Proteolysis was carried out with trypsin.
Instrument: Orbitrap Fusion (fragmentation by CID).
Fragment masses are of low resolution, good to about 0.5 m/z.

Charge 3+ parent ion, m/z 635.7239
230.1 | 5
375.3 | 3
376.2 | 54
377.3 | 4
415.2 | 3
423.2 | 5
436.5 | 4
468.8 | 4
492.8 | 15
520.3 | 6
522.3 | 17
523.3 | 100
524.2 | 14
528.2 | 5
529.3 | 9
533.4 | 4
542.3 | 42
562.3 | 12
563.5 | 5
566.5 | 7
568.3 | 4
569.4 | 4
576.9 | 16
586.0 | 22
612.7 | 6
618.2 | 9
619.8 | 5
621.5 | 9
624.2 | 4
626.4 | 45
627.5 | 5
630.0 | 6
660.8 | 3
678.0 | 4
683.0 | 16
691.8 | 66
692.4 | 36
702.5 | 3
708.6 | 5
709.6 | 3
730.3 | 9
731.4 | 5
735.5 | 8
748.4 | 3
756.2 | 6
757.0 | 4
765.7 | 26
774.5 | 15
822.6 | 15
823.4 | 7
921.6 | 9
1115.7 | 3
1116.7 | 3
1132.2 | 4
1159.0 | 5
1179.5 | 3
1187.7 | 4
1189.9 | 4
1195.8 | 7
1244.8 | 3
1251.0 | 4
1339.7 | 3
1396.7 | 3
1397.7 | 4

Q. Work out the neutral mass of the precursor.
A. 1904.150 Da. Working: subtract the proton mass 1.00728 from the m/z, then multiply by 3.

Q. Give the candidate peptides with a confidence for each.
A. FGK[+229.1629]PDPIVSVIFK[+229.1629] (very high)

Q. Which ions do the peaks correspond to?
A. 376.2 [y1]; 377.3 [y1 13C]; 436.5 [b6(2+)]; 492.8 [b7(2+)]; 523.3 [y2]; 524.2 [y2 13C]; 533.4 [b8-H2O(2+)]; 542.3 [b8(2+)]; 562.3 [b3]; 563.5 [b3 13C]; 566.5 [y8(2+)]; 576.9 [b9-H2O(2+)]; 586.0 [b9(2+)]; 626.4 [b10-H2O(2+)]; 683.0 [b11-H2O(2+)]; 691.8 [b11(2+)]; 735.5 [y4]; 765.7 [b12(2+)]; 774.5 [b5]; 822.6 [y5]; 823.4 [y5 13C]; 921.6 [y6]

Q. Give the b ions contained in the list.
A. b3, b5, b6, b7, b8, b9, b11 and b12.